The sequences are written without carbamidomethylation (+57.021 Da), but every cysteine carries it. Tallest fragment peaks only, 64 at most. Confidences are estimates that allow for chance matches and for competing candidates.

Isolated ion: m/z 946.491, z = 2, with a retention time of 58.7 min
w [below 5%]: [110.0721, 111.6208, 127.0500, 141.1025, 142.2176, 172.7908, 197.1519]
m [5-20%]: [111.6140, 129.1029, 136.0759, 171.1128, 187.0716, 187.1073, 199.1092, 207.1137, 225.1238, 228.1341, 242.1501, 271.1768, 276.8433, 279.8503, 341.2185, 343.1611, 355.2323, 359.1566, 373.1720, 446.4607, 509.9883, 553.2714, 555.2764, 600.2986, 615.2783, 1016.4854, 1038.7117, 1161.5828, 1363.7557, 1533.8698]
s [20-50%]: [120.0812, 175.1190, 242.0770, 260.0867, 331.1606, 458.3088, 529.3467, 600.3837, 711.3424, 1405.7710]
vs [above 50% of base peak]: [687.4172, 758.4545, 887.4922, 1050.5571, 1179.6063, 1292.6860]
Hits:
1. GSDVQLLEYEASAAGLIR | 99%
PTMs: none
Theoretical neutral mass: 1890.9687 Da
Intensity explained: 78%
Protein match: Dipeptidyl peptidase 3 (DPP3, Q9NY33)
Protein positions: 681-698
Protein's organism: Homo sapiens
Observed mass: 1890.967 Da
Order not fixed by the main ion series: G1-D3, G15-I17
Ions assigned: 127.0500 [b_2-H2O], 136.0759 [imm. Y], 171.1128 [internal GL], 175.1190 [y_1], 228.1341 [internal VQ], 242.0770 [b_3-H2O], 242.1501 [internal QL], 260.0867 [b_3], 271.1768 [y_2-NH3], 331.1606 [a_4], 341.2185 [internal VQL], 343.1611 [internal DVQ], 355.2323 [internal QLL], 359.1566 [b_4], 458.3088 [y_4], 529.3467 [y_5], 600.2986 [b_6], 600.3837 [y_6], 687.4172 [y_7], 758.4545 [y_8], 887.4922 [y_9], 1050.5571 [y_10], 1161.5828 [y_11-H2O], 1179.6063 [y_11], 1292.6860 [y_12], 1405.7710 [y_13]

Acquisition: Derived from Homo sapiens. Fragmentation = HCD.